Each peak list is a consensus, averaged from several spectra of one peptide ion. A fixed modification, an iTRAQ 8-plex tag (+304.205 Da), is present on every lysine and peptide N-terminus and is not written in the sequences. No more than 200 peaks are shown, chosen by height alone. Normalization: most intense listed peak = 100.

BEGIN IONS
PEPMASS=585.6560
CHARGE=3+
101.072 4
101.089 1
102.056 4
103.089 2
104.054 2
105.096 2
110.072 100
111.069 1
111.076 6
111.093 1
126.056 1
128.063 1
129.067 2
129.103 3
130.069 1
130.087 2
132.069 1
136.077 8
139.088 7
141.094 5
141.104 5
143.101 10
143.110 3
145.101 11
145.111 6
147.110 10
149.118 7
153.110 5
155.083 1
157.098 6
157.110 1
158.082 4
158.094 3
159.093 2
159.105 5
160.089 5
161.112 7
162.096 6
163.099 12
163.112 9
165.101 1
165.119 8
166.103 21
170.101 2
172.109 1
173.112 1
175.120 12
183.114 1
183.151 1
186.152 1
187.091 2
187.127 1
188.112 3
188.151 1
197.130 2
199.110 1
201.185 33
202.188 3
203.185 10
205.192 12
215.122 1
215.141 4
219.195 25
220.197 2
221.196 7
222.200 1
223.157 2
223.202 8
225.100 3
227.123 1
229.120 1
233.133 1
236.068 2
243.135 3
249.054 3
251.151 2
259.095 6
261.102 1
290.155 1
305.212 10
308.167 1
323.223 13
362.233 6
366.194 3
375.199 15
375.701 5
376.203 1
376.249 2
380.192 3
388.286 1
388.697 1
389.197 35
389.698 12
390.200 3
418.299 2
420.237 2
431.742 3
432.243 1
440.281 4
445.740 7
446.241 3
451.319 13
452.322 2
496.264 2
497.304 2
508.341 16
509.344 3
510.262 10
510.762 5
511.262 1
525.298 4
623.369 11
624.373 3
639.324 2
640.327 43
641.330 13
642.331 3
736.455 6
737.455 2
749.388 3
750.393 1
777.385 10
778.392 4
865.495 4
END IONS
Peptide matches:
* GYDHLELN[+0.9840]GK: confident, 99%
Formula: C64[13C]14H123N19[15N]2O24
Theoretical neutral mass: 1753.9460 Da
Bond coverage: 9 of 9
Taxon: Escherichia coli
Stretches of unproven order: none
Fragment matches: E immonium (102.06); H immonium (110.07); H immonium isotope (111.08); Y immonium (136.08); int. LE-CO (215.14); int. HL-CO (223.16); int. LN[+0.9840] (229.12); int. LE (243.14); int. HL (251.15); tag ion (305.21); b1 (362.23); b4-H2O 2+ (380.19); b4 2+ (389.20); b4 2+ isotope (389.70); b4 2+ 2nd isotope (390.20); b5 2+ (445.74); b5 2+ isotope (446.24); y1 (451.32); y1 isotope (452.32); a2 (497.30); y2 (508.34); y2 isotope (509.34); b6 2+ (510.26); b6 2+ isotope (510.76); b6 2+ 2nd isotope (511.26); b2 (525.30); y3 (623.37); y3 isotope (624.37); b3 (640.33); b3 isotope (641.33); b3 2nd isotope (642.33); y4 (736.46); y4 isotope (737.46); a4 (749.39); a4 isotope (750.39); b4 (777.39); b4 isotope (778.39); y5 (865.50)

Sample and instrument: This one is from Escherichia coli. Fragmented by HCD.